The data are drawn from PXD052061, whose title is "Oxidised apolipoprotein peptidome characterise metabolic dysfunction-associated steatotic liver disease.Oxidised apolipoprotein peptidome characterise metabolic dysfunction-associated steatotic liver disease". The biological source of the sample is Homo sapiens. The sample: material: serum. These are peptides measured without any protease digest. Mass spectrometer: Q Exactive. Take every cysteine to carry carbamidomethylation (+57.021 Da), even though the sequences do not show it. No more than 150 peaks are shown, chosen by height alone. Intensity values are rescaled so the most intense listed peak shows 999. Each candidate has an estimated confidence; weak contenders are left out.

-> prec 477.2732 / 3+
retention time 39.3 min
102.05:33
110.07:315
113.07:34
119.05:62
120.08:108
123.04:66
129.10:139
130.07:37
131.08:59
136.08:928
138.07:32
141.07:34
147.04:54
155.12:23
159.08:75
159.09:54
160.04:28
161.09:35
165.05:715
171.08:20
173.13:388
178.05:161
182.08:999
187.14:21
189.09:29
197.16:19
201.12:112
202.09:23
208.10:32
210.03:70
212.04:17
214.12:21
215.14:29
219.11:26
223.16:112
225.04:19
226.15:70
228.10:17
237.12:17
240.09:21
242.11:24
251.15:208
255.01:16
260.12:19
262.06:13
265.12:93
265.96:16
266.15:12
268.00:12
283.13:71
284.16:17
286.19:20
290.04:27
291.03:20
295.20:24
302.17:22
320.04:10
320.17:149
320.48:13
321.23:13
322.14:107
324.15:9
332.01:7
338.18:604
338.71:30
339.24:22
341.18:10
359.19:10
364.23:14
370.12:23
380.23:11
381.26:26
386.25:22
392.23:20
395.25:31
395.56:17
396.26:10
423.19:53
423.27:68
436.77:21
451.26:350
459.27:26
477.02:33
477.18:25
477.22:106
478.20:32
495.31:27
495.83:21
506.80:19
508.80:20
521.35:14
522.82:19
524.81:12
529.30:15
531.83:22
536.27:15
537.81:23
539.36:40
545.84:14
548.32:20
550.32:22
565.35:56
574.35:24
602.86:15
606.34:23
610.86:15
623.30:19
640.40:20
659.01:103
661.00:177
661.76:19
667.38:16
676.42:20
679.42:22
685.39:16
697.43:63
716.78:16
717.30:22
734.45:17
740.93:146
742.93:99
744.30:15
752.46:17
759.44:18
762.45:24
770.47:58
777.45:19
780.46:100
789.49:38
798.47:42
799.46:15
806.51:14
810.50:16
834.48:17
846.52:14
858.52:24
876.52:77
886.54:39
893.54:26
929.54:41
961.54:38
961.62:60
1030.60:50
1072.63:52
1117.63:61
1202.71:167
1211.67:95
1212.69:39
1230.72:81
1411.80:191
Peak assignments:
182.08,y(1) +Y
283.13,y(2) +T
201.12,b(2) +SL
338.18,b(3) +H
451.26,b(4) +L
548.32,b(5) +P
338.71,b(6)^2 +K
789.49,b(7) +L
395.25,b(7)^2
876.52,b(8) +S
495.31,b(9)^2 +I
545.84,b(10)^2 +T
574.35,b(11)^2 +G
265.12,y(2)-18
322.14,y(3)-18
423.19,y(4)-18
536.27,y(5)-18
623.30,y(6)-18
961.54,y(9)-18
537.81,y(10)-18^2
1211.67,y(11)-18
606.34,y(11)-18^2
320.17,b(3)-18
386.25,b(7)-18^2
858.52,b(8)-18
565.35,b(11)-18^2
1230.72,b(12)-18
173.13,a(2)
423.27,a(4)
131.08,internal TG-28
141.07,internal TG-18
159.08,internal TG
187.14,internal IT-28
215.14,internal IT
223.16,internal LH-28
226.15,internal PK
242.11,internal TGT-18
251.15,internal LH
260.12,internal TGT
339.24,internal LPK
359.19,internal SITG
364.23,internal LHL
539.36,internal PKLSI
640.40,internal PKLSIT
110.07,Imm-H
136.08,Imm-Y
Top hit: SLHLPKLSITGTY
Estimated confidence: secure
Modifications: none
Elemental formula: C66H108N16O19
Theoretical neutral mass: 1428.7977 Da
Precursor error: +0.1 ppm
Source protein: Alpha-1-antitrypsin (SERPINA1, P01009)
Residues: 309-321
Order not fixed by the main ion series: S1-L2